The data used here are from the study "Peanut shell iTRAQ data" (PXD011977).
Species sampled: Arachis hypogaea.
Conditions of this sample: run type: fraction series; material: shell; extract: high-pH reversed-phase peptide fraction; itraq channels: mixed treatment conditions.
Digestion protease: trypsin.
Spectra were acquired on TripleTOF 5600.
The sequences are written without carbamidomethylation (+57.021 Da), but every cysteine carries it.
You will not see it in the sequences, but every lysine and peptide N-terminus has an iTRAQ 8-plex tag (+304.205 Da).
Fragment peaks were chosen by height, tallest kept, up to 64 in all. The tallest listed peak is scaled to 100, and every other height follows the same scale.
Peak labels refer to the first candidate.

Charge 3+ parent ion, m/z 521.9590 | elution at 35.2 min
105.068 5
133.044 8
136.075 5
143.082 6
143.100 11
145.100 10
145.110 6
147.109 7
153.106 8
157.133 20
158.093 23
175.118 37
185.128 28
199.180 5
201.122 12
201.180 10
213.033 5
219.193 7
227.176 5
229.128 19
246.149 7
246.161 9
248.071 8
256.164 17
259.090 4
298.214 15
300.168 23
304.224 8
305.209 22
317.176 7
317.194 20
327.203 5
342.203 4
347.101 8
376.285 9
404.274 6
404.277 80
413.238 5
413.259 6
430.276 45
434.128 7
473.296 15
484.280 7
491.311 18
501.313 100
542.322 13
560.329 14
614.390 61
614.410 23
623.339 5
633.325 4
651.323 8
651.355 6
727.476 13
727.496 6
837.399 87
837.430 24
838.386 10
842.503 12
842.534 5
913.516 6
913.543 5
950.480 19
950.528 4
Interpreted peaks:
- immonium C(cam), 133.04
- internal AA, 143.08
- internal LA-CO, 157.13
- y1-NH3, 158.09
- y1, 175.12
- internal LA, 185.13
- internal IL-CO, 199.18
- internal IL, 227.18
- y2-NH3, 229.13
- y2, 246.16
- internal SC, 248.07
- internal ALA, 256.16
- internal ILA, 298.21
- y3-NH3, 300.17
- whole tag, 305.21
- y3, 317.19
- internal ALAA, 327.20
- internal DIL, 342.20
- internal CAD, 347.10
- a1, 376.29
- b1, 404.28
- y8-NH3^2, 413.24
- y4-NH3, 413.26
- y4, 430.28
- internal SCAD, 434.13
- b2-H2O, 473.30
- y5-NH3, 484.28
- b2, 491.31
- y5, 501.31
- y6, 614.39
- a3, 623.34
- b3-H2O, 633.33
- b3, 651.36
- y7, 727.48
- b5, 837.40
- y8, 842.50
- y9, 913.54
- b6, 950.48
Putative peptide: VSCADILALAAR 45% or VSCADILAIAAR 45%
The sequence fits with Ile and with Leu.